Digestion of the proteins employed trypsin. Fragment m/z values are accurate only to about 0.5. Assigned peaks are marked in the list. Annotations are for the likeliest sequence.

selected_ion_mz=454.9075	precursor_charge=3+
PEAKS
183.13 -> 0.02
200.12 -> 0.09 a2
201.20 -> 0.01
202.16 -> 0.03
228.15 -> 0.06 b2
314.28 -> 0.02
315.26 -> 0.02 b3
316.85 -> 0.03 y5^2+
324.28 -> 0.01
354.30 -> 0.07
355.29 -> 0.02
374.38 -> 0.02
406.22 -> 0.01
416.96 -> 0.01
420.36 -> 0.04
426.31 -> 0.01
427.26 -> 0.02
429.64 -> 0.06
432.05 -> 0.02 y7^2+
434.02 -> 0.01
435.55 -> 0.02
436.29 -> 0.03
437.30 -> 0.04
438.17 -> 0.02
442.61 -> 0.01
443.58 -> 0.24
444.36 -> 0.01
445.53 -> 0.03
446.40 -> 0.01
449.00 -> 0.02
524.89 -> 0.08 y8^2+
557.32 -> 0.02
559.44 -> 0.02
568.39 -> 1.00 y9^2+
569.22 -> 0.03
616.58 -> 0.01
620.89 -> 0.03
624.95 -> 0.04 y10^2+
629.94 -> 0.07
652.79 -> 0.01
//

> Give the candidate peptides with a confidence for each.
1) NLSWDDLLMKK (99%)

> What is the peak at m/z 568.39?
m/z 568.39 represents y9^2+, namely the last 9 residues (SWDDLLMKK), charge 2+.

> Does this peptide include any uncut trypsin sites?
Cleavage did not occur after K10; the total is 1.

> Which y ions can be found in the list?
y5, y7, y8, y9 and y10.

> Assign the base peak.
At m/z 568.39: y9^2+, corresponding to the last 9 residues (SWDDLLMKK), charge 2+.